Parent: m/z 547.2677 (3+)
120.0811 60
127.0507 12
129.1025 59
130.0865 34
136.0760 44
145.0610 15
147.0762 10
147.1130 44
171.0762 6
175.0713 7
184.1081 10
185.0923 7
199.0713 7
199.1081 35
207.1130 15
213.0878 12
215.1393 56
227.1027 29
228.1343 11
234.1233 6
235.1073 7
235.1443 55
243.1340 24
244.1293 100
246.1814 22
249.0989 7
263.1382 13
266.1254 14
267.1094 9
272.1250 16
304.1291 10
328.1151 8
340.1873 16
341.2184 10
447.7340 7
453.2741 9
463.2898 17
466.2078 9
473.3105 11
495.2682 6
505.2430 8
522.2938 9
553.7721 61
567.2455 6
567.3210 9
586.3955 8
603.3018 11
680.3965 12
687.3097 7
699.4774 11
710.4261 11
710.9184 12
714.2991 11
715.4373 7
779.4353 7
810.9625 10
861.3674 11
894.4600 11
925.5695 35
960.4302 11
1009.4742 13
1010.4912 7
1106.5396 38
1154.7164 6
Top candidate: [Carbamidomethyl]-DVYVPDDKEEFVK
Estimated confidence: fair, 65%
Peaks accounted for: immonium F = 120.0811 | y1-H2O = 129.1025 | y1-NH3 = 130.0865 | immonium Y = 136.0760 | a1 = 145.0610 | y1 = 147.1130 | int(PD-CO) = 185.0923 | int(PD) = 213.0878 | int(VY-CO) = 235.1443 | a2 = 244.1293 | y2 = 246.1814 | int(VY) = 263.1382 | b2 = 272.1250 | int(PDD) = 328.1151 | y7 2+ = 447.7340 | y8 2+ = 505.2430 | y4 = 522.2938 | y9 2+ = 553.7721 | y10 2+ = 603.3018 | int(PDDKEE) = 714.2991 | y6 = 779.4353 | b7 = 861.3674 | y7 = 894.4600 | y8 = 1009.4742 | y9 = 1106.5396

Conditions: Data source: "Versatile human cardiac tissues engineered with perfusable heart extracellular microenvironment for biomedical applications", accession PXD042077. Sample from Sus scrofa domesticus. Experimental condition: material: decellularized heart extracellular matrix hydrogel. Proteolytic enzyme: trypsin. Run on Q Exactive HF, fragmented with HCD.